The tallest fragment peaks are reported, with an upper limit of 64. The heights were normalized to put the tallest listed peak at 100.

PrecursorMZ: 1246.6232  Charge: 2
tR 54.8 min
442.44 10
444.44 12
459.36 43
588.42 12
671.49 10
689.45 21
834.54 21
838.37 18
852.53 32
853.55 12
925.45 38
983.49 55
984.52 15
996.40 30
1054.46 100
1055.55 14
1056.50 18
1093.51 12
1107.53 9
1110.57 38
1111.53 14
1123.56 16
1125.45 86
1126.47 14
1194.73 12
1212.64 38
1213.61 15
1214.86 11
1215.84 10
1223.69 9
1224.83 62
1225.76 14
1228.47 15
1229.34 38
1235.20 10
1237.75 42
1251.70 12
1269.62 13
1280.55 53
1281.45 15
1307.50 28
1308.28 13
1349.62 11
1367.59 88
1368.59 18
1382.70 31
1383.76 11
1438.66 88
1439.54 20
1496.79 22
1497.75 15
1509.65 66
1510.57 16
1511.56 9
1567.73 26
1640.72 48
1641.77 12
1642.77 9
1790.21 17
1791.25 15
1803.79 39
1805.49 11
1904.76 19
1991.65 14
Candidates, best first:
- (+229.16)-TIGSTYMAASGLNASTYDQVGR (0.99)
Formula: C103[13C]4H171N28[15N]O37S | Calculated mass: 2491.2216 Da | Precursor mass error: +4.1 ppm | Matched intensity: 79% | Backbone bonds with an ion: 14 of 21 | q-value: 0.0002 | Precursor neutral mass: 2491.232 Da | Order not fixed by the main ion series: T1-I2, G3-S4, T16-D18, Q19-R22
Peaks accounted for: 1054.46 b8 | 1438.66 y14 | 1367.59 y13 | 1125.45 b9 | 1509.65 y15 | 983.49 b7 | 1280.55 y12 | 1640.72 y16 | 459.36 y4 | 1237.75 precursor-H2O²⁺ | 1803.79 y17 | 1212.64 b10 | 925.45 y8 | 1110.57 y10 | 852.53 b6 | 1382.70 b12 | 996.40 y9 | 1567.73 b14 | 1496.79 b13 | 689.45 b5 | 834.54 b6-H2O | 1439.54 y14 iso1 | 1904.76 y18 | 1368.59 y13 iso1 | 838.37 y7 | 1510.57 y15 iso1 | 1281.45 y12 iso1 | 1497.75 b13 iso1 | 1213.61 b10 iso1 | 984.52 b7 iso1 | 1111.53 y10 iso1 | 1055.55 b8 iso1 | 1126.47 b9 iso1 | 1269.62 b11 | 1093.51 y10-NH3 | 1641.77 y16 iso1 | 853.55 b6 iso1 | 444.44 b2 | 588.42 b4 | 1383.76 b12 iso1 | 1349.62 y13-H2O | 671.49 b5-H2O | 1107.53 b9-H2O | 1223.69 y11

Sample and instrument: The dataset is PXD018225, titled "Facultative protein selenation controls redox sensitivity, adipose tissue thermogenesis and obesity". The sample material stems from Mus musculus. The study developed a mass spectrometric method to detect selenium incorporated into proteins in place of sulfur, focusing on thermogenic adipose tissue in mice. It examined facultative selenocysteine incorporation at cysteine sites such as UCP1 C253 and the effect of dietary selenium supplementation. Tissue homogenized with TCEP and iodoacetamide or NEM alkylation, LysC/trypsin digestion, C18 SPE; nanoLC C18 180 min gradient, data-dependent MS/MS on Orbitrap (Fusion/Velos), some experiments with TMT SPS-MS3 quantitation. Digestion protease: trypsin. MS instrument: LTQ Orbitrap Velos | fragmentation: CID. Expect fragment mass errors of up to 0.5 m/z.